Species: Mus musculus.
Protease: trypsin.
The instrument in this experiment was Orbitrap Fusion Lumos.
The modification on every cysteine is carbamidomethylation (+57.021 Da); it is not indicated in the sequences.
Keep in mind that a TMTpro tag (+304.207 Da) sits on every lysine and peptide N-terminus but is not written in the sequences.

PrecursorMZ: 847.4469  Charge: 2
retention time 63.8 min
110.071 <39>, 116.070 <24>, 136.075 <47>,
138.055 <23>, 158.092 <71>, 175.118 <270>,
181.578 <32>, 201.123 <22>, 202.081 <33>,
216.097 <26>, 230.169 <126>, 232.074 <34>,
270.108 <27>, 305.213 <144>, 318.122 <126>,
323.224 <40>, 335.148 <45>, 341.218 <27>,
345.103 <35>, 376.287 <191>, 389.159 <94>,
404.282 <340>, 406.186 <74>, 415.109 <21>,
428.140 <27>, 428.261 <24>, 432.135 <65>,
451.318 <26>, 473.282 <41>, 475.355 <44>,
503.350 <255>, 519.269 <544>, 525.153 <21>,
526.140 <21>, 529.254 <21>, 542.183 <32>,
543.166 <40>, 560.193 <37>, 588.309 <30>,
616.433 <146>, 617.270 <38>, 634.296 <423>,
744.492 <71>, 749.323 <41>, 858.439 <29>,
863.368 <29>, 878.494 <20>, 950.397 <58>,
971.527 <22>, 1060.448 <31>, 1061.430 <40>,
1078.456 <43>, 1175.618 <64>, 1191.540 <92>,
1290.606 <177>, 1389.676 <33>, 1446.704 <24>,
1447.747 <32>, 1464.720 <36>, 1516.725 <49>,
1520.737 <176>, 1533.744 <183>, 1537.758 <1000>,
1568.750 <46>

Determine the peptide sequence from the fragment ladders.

Precursor record: m/z 847.4469 | charge 2+ | neutral mass 1692.879 Da.

y ions, from the C-terminus, starting at water plus a proton (19.018):
y1 175.118: +156.100 = R
y2 335.148: +160.030 = C(+57.02)
y3 406.186: +71.038 = A
y4 519.269: +113.083 = L/I
y5 634.296: +115.027 = D
y6 749.323: +115.027 = D
y7 863.368: +114.045 = N
y8 950.397: +87.029 = S
y9 1078.456: +128.059 = Q
y10 1191.540: +113.084 = L/I
y11 1290.606: +99.066 = V
Whole peptide (MH+) minus the last y ion: 403.28 = V with the terminal +304.21

b ladder, read from the N-terminal end, beginning with a proton (1.007):
b1 404.282: +403.275 = V with the terminal +304.21
b2 503.350: +99.068 = V
b3 616.433: +113.083 = L/I
b4 744.492: +128.059 = Q
b? 1175.618: +431.126 = an unresolved gap

Peptide: VVIQSNDDIACR | calculated mass: 1692.879 Da. The masses do not tell L from I, so that choice is not read from the ladders.

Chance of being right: 99%
Fragment annotation: 158.092 -> y(1)-NH3; 175.118 -> y(1); 202.081 -> int SN; 216.097 -> int QS; 232.074 -> int AC; 305.213 -> intact tag; 318.122 -> y(2)-NH3; 335.148 -> y(2); 341.218 -> int VIQ; 345.103 -> int NDD; 376.287 -> a(1); 389.159 -> y(3)-NH3; 404.282 -> b(1); 406.186 -> y(3); 432.135 -> int SNDD; 475.355 -> a(2); 503.350 -> b(2); 519.269 -> y(4); 616.433 -> b(3); 617.270 -> y(5)-NH3; 634.296 -> y(5); 744.492 -> b(4); 749.323 -> y(6); 863.368 -> y(7); 950.397 -> y(8); 1060.448 -> y(9)-H2O; 1061.430 -> y(9)-NH3; 1078.456 -> y(9); 1175.618 -> b(8); 1191.540 -> y(10); 1290.606 -> y(11)